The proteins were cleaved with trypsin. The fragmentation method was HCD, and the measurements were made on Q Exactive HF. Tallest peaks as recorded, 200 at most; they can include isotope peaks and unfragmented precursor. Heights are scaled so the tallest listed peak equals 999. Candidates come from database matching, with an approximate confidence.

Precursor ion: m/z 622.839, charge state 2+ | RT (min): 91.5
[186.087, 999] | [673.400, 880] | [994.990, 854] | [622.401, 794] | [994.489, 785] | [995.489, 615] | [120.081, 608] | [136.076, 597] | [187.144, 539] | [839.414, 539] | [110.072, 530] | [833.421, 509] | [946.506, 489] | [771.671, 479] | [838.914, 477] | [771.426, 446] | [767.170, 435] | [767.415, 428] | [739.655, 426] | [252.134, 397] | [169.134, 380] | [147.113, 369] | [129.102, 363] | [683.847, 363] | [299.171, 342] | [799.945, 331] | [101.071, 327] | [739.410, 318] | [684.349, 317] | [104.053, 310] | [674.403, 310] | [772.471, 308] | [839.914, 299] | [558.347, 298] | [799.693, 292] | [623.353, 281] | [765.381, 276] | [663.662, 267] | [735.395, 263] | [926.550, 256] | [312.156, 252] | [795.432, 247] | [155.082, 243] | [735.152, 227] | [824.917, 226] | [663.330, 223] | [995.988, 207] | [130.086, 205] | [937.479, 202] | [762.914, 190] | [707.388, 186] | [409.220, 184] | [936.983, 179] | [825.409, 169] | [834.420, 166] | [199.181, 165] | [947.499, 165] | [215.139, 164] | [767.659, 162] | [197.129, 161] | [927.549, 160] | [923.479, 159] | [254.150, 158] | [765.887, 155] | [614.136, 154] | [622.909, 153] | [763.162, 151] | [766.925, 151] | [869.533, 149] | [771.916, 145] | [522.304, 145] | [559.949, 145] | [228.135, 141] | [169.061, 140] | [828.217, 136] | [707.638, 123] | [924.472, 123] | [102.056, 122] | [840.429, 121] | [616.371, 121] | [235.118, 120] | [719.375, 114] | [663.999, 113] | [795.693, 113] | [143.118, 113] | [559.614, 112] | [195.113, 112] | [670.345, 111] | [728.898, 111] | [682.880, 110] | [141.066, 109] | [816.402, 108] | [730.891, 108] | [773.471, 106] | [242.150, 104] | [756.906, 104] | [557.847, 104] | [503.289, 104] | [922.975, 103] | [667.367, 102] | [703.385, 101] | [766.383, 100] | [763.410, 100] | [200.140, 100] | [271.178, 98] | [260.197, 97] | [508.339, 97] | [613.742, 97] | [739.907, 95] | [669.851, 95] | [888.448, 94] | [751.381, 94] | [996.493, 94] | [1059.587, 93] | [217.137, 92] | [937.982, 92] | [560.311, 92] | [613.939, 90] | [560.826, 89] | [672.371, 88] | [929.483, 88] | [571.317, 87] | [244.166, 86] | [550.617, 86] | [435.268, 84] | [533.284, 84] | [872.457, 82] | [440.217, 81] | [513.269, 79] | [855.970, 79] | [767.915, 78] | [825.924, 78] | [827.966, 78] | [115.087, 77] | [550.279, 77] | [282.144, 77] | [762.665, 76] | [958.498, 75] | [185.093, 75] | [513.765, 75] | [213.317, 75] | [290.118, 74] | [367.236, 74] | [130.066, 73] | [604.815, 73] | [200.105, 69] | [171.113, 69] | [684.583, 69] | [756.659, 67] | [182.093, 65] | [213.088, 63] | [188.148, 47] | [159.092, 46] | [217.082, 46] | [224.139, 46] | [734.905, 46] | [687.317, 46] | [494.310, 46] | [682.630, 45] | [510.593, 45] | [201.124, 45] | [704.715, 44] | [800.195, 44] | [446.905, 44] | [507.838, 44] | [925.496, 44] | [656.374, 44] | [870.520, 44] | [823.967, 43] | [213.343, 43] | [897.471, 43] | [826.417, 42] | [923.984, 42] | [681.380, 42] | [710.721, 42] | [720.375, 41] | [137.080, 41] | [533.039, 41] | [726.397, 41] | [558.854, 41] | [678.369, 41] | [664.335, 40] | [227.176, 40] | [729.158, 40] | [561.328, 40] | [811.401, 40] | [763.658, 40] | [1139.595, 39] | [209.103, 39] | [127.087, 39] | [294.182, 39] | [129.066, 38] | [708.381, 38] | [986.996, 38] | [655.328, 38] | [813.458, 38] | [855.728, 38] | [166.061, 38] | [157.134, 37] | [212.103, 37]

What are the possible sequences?
ANIINCLQDLK - near certain

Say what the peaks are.
101.07 → immonium Q
129.10 → y1-18
130.09 → y1-17
147.11 → y1
169.06 → b2-17
186.09 → b2
260.20 → y2
271.18 → a3
282.14 → b3-17
299.17 → b3
503.29 → y4
616.37 → y5
719.38 → y6
720.38 → y6+i
816.40 → y7-17
833.42 → y7
834.42 → y7+i
929.48 → y8-17
946.51 → y8
1059.59 → y9

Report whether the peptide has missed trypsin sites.
Missed cleavages: none.